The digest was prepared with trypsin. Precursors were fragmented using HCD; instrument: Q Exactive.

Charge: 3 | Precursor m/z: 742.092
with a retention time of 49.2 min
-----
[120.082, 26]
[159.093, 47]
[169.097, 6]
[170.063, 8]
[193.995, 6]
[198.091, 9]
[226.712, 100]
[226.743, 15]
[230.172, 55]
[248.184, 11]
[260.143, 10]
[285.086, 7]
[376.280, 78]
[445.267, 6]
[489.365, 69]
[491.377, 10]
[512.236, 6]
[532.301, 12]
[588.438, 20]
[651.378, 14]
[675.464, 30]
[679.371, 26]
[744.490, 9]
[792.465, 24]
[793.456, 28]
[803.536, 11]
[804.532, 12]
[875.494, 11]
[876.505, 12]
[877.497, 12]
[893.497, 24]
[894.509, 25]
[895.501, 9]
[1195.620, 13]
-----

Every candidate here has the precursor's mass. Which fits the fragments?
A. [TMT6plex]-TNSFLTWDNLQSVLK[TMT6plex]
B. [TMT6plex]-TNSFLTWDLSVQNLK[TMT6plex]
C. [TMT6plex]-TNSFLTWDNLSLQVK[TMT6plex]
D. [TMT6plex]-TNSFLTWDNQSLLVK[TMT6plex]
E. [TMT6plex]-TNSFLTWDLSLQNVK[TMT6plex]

Option A: [TMT6plex]-TNSFLTWDNLQSVLK[TMT6plex].

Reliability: almost certain, 99%
Assignments:
- y1 +K[TMT6plex], 376.280
- y2 +L, 489.365
- y3 +V, 588.438
- y4 +S, 675.464
- y5 +Q, 803.536
- b2 +[TMT6plex]-TN, 445.267
- b3 +S, 532.301
- b4 +F, 679.371
- b5 +L, 792.465
- b6 +T, 893.497
- b6-H2O, 875.494
- a4, 651.378
- F immonium, 120.082
- W immonium, 159.093
- tag ion, 230.172
- y5 isotope, 804.532
- b6-H2O isotope, 876.505
- b6-H2O 2nd isotope, 877.497
- b6 isotope, 894.509
- b6 2nd isotope, 895.501